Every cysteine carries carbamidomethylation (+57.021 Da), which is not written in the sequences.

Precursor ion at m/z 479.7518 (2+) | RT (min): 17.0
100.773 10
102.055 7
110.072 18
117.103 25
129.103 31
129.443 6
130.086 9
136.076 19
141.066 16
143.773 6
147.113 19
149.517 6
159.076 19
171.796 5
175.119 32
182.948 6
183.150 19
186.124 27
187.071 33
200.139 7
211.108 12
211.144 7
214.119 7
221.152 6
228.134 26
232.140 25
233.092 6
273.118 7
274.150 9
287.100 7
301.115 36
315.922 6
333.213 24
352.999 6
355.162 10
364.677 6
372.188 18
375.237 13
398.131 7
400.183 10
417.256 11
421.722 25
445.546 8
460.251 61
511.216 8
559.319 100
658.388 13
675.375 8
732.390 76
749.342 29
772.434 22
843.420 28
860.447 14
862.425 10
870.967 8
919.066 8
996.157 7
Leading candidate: GENVVVEGR (very high, 99%)
Modifications: none; Protein's organism: Mycobacterium tuberculosis; Measured neutral mass: 957.489 Da; Order not fixed by the main ion series: G1-E2, V6-E7
Annotation: 175.119 -> y1, 232.140 -> y2, 460.251 -> y4, 559.319 -> y5, 658.388 -> y6, 772.434 -> y7, 187.071 -> b2, 301.115 -> b3, 400.183 -> b4, 159.076 -> a2, 273.118 -> a3, 372.188 -> a4, 102.055 -> immonium E

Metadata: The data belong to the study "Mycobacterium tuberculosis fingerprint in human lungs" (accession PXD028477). The study's record names Homo sapiens and Mycobacterium tuberculosis H37Rv. Sample conditions: material: exhaled breath condensate; extract: total protein, trypsin digest. The digest was prepared with trypsin. What were the spectra measured on? Q Exactive HF-X.